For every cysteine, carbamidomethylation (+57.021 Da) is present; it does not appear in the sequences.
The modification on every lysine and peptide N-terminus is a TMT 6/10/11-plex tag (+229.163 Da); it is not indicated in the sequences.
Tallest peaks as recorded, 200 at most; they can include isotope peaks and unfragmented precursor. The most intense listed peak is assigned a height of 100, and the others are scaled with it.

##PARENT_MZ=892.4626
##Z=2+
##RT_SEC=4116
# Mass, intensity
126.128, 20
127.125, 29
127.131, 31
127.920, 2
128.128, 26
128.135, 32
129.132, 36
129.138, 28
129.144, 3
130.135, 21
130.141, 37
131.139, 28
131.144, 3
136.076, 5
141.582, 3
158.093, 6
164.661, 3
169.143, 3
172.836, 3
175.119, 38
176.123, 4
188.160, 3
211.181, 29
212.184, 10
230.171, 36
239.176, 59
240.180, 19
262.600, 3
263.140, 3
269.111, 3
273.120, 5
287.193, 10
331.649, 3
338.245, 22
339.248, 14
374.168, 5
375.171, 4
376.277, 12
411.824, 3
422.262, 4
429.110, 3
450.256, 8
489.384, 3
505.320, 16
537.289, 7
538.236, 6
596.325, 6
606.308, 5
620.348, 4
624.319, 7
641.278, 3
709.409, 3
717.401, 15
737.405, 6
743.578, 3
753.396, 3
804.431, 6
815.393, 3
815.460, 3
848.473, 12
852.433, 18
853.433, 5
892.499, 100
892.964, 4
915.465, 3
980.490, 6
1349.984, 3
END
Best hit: GYSSLDQSPDEK, probability 0.99
Modified residues: only the fixed ones
Elemental formula: C71[13C]8H124N16[15N]2O28
Monoisotopic mass: 1782.9042 Da
Mass error: +3.6 ppm
Backbone bonds with an ion: 11 of 11
Taxon: Mus musculus
Observed mass: 1782.911 Da
Assigned peaks: 126.128: reporter, 127.125: reporter, 127.131: reporter, 128.128: reporter, 128.135: reporter, 129.132: reporter, 129.138: reporter, 129.144: reporter, 130.135: reporter, 130.141: reporter, 131.139: reporter, 131.144: reporter, 136.076: Imm-Y, 230.171: cleaved tag, 287.193: b1, 376.277: y1, 422.262: a2, 450.256: b2, 505.320: y2, 537.289: b3, 596.325: a4, 606.308: b4-H2O, 620.348: y3, 624.319: b4, 709.409: a5, 717.401: y4, 737.405: b5, 804.431: y5, 852.433: b6, 853.433: b6 13C, 915.465: y6-NH3, 980.490: b7

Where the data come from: Species: Mus musculus. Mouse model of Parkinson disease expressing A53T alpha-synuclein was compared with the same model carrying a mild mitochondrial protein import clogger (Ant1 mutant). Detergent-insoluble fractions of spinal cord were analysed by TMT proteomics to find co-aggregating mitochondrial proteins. Proteins were subjected to digestion with trypsin. The mass spectrometer used for acquisition was Orbitrap Fusion Lumos.